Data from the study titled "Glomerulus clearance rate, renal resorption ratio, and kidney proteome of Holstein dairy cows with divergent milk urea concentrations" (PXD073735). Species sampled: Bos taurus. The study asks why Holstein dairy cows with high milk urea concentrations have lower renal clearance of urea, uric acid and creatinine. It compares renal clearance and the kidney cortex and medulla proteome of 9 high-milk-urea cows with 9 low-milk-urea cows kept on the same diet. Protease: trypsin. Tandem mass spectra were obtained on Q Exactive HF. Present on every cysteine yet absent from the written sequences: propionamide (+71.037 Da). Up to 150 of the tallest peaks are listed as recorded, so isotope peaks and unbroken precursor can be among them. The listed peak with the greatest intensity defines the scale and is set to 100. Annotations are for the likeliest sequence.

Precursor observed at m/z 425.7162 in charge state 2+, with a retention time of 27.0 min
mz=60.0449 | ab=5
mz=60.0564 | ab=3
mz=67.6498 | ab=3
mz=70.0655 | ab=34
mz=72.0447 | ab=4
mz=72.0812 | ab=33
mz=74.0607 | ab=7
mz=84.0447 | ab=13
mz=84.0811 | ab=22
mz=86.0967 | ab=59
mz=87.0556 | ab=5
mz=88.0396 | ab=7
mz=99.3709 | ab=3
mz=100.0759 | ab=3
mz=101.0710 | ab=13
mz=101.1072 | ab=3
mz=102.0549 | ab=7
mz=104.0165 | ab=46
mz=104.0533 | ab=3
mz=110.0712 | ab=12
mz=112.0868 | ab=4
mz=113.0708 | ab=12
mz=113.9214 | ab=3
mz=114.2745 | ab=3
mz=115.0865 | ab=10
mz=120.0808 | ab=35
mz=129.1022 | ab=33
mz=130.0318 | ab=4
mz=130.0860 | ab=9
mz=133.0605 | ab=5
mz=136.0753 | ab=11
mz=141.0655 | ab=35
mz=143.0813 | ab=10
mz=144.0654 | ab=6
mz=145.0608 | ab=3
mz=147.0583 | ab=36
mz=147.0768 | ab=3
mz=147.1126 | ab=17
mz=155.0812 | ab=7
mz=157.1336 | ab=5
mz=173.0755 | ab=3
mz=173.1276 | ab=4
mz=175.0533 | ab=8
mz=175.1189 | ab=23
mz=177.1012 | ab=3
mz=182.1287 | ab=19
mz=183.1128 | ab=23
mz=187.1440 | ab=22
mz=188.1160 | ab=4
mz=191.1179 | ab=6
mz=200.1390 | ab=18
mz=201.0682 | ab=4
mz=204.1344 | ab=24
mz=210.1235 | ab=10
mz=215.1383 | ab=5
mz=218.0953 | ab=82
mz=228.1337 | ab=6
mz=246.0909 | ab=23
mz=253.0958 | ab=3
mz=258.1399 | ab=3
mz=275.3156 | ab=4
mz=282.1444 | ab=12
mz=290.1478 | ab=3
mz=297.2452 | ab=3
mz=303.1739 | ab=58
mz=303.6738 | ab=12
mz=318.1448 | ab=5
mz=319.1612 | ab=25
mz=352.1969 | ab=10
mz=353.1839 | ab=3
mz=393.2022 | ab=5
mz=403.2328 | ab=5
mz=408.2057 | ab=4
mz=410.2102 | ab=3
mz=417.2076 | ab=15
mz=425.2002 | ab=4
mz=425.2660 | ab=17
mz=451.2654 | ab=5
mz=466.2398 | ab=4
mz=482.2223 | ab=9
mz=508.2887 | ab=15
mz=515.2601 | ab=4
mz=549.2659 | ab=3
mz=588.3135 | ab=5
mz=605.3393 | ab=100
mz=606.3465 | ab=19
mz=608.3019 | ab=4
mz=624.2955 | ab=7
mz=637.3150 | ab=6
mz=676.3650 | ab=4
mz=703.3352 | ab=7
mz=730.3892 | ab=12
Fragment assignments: 175.1189 -> y_1+ | 451.2654 -> y_3+ | 508.2887 -> y_4+ | 605.3393 -> y_5+ | 303.1739 -> y_5++ | 246.0909 -> b_2+ | 588.3135 -> y_5-NH3+ | 147.0583 -> a_1+ | 218.0953 -> a_2+ | 417.2076 -> p-NH3++ | 155.0812 -> PG internal | 318.1448 -> PGY internal | 70.0655 -> immonium P | 86.0967 -> immonium L/I | 112.0868 -> immonium R-NH3 | 136.0753 -> immonium Y | 303.6738 -> y_5++ isotope | 606.3465 -> y_5+ isotope
Top candidate: CAPGYIR (prob. 99%)
Chemical formula: C37H59N11O10S
Explained intensity: 42%
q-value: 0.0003
Measured neutral mass: 849.418 Da
Order not fixed by the main ion series: C1-A2, Y5-I6